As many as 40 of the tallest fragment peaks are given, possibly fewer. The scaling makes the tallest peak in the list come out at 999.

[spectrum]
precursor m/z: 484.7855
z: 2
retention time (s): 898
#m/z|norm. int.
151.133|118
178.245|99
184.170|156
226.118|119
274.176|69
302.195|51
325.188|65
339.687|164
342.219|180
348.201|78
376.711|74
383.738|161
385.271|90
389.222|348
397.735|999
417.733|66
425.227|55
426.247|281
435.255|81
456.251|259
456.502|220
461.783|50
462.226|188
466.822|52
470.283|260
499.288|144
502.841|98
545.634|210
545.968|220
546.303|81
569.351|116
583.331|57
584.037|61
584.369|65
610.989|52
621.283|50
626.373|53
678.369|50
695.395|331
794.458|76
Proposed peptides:
* KRANPQVGV (prob. 99%)
Modifications: none; Elemental formula: C41H73N15O12; Explained intensity: 51%; Bonds covered: 4 of 8; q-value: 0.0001; Protein match: X-ray repair cross-complementing protein 5 (XRCC5, P13010); Position in protein: 399-407; Residues the ladder does not order: K1-N4, P5-Q6
Interpreted peaks: 397.74 -> b7²⁺, 389.22 -> b7-NH3²⁺, 695.40 -> b6, 426.25 -> b8²⁺, 470.28 -> b4, 339.69 -> b6-NH3²⁺, 499.29 -> y5, 226.12 -> int PQ, 348.20 -> b6²⁺, 794.46 -> b7, 274.18 -> y3, 417.73 -> b8-NH3²⁺, 325.19 -> int PQV, 678.37 -> b6-NH3

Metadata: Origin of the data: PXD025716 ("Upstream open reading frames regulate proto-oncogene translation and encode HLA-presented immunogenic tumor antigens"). Organism: Homo sapiens. Conditions of this sample: material: CD34-enriched hematopoietic progenitor cells from mobilized blood; clinical group: benign (no hematological malignancy); extract: HLA class I peptides (W6/32 immunoaffinity); method: nano-LC-MS/MS, Orbitrap Fusion Lumos, CID, positive. Prep note: protease digestion skipped. The fragmentation method was CID.